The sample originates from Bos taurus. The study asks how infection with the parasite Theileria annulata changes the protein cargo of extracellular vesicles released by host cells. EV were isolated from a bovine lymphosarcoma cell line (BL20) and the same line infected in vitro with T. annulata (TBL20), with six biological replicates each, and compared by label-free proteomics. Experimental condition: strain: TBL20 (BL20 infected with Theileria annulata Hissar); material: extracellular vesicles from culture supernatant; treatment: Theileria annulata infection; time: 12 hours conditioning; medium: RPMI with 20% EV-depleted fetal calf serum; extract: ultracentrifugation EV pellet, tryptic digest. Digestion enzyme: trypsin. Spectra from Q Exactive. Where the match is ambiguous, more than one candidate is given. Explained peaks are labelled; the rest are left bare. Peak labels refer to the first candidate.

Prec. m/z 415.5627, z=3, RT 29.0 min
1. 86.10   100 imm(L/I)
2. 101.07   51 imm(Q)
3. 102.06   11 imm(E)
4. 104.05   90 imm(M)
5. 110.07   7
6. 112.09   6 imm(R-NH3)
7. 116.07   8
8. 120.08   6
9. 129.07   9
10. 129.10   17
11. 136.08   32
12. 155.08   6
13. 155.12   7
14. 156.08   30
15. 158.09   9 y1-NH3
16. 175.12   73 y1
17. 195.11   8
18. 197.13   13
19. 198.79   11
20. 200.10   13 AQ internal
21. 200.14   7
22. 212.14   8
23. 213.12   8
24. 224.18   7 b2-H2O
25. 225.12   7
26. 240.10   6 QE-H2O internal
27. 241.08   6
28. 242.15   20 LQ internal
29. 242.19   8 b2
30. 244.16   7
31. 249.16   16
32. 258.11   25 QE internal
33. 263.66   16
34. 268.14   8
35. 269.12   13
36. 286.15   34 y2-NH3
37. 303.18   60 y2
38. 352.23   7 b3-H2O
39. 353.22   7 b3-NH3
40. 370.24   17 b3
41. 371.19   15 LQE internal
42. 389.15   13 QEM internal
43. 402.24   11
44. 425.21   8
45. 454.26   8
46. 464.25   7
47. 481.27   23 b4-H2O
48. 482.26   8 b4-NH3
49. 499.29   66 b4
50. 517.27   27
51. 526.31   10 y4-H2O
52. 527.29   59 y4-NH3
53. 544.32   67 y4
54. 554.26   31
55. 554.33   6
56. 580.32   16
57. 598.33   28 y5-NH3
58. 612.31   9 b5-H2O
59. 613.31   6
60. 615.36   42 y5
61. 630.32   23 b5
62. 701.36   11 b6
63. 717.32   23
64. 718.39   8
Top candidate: KLQEMAQIQR
Confidence: firm
Other possibilities: none
PTMs: none | Share of listed intensity explained: 70% | Bonds covered: 7 of 9 | Protein match: Pregnancy zone protein (LOC506828, F1MJK3) | Species: Bos taurus | Observed mass: 1243.666 Da